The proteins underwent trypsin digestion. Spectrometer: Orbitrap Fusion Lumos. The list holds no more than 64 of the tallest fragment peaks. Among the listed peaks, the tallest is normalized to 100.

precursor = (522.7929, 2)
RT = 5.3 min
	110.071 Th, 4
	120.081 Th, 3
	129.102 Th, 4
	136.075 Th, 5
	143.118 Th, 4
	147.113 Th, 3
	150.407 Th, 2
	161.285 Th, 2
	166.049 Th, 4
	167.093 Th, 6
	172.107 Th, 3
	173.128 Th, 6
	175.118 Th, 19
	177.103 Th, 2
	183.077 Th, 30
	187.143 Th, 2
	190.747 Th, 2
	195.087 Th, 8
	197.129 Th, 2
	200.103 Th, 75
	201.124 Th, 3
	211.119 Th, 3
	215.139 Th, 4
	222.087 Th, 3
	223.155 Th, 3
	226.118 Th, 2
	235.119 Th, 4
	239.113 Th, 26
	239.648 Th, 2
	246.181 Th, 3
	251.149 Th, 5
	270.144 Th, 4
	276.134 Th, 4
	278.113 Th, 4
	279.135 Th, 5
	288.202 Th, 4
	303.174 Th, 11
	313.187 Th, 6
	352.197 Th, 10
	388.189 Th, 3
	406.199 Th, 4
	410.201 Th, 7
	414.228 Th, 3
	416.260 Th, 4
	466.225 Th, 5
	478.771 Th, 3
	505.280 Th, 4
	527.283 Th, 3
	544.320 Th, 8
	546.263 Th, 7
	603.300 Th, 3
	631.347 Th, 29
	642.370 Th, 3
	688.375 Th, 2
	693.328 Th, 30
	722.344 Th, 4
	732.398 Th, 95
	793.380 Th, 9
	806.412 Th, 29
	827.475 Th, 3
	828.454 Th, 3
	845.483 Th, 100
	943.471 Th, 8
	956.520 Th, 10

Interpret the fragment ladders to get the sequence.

The neutral mass calculated from the precursor m/z 522.7929 and charge 2+ is 1043.571 Da.

y series, C-terminal end first, starting from the mass of water plus a proton (19.018):
y1 175.118: +156.100 = R
y2 288.202: +113.084 = L/I
y3 416.260: +128.058 = Q
y4 544.320: +128.060 = Q
y5 631.347: +87.027 = S
y6 732.398: +101.051 = T
y7 845.483: +113.085 = L/I
Difference between MH+ and the last y ion: 199.10 = a gap consistent with A + Q

Beginning at a proton (1.007), read the b ions from the N-terminus:
b2 200.103: +199.096 = a gap consistent with A + Q
b3 313.187: +113.084 = L/I

Sequence with mass gaps: [199.096 Da]LTSQQLR. I and L are not distinguished.

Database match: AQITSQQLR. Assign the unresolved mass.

AQ weighs 199.096, for the gap of 199.096.
Its calculated mass is 1043.572 Da, and the precursor gives 1043.571.

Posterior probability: 99%
Identified fragments: 845.483 (y7) | 732.398 (y6) | 200.103 (b2) | 183.077 (b2-NH3) | 631.347 (y5) | 175.118 (y1) | 956.520 (y8-NH3) | 544.320 (y4) | 313.187 (b3) | 215.139 (internal-IT) | 288.202 (y2) | 416.260 (y3) | 828.454 (y7-NH3) | 172.107 (a2) | 827.475 (y7-H2O) | 187.143 (internal-IT-CO) | 197.129 (internal-IT-H2O)